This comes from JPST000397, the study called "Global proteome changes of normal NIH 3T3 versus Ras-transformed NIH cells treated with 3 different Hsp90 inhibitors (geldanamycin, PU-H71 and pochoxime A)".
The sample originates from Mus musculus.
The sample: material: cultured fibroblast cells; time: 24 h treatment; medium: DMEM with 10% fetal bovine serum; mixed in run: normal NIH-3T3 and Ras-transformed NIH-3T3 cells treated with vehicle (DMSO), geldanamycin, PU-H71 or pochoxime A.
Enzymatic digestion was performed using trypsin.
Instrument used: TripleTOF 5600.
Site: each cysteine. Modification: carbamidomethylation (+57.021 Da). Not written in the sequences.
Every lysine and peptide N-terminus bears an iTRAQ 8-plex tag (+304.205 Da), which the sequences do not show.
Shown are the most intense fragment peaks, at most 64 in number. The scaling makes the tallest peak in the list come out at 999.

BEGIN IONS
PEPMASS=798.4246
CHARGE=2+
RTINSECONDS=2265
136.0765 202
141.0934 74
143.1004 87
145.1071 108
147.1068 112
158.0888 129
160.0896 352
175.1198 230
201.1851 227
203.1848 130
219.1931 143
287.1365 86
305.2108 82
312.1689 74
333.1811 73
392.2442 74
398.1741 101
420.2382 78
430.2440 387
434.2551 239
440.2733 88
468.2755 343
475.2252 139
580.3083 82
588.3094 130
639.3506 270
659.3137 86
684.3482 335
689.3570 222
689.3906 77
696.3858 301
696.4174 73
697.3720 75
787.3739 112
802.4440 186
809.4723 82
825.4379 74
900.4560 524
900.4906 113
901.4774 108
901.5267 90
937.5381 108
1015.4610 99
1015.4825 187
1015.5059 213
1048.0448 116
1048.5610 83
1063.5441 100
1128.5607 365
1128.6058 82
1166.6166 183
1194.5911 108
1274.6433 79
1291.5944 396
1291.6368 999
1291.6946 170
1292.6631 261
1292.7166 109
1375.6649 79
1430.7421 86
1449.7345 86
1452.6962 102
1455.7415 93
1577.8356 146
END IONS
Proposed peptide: EVYELLDTPGR
Chance of being right: 0.80
Precursor neutral mass: 1594.835 Da
Matched peaks: 430.2440 = y4, 696.3858 = b3, 434.2551 = b1, 175.1198 = y1, 136.0765 = immonium Y, 1166.6166 = b7, 900.4906 = y8, 1063.5441 = y9, 312.1689 = y3-NH3, 825.4379 = b4
Apparently also in the isolation window: YLDLGAYYSAR [z=2] - 659.3137 = y5, 787.3739 = y7, 809.4723 = b4, 900.4560 = y8, 937.5381 = b6, 1015.4825 = y9